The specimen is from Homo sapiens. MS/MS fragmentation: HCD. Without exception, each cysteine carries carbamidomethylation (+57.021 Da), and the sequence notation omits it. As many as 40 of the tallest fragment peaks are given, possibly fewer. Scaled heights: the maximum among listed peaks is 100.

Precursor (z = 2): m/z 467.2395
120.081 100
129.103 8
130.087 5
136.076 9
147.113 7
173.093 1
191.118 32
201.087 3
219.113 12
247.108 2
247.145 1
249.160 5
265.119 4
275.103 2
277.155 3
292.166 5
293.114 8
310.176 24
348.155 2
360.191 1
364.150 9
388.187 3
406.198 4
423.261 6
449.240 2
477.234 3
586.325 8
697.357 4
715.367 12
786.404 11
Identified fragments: 147.11 y1 +K; 310.18 y2 +Y; 423.26 y3 +I; 586.33 y4 +Y; 715.37 y5 +E; 786.40 y6 +A; 219.11 b2 +FA; 348.16 b3 +E; 129.10 y1-H2O; 130.09 y1-NH3; 292.17 y2-H2O; 697.36 y5-H2O; 191.12 a2; 173.09 internal AE-CO; 201.09 internal AE; 249.16 internal YI-CO; 265.12 internal EY-CO; 275.10 internal EY-H2O; 277.16 internal YI; 293.11 internal EY; 364.15 internal AEY; 388.19 internal EYI-H2O; 406.20 internal EYI; 477.23 internal AEYI; 120.08 Imm-F; 136.08 Imm-Y
Proposed sequence: FAEYIYK, 99%
Formula: C47H64N8O12
Calculated monoisotopic mass: 932.4644 Da
Bonds covered: 6 of 6
From protein: Dihydropyrimidinase (DPYS, Q14117)
Taxon: Homo sapiens
Measured neutral mass: 932.464 Da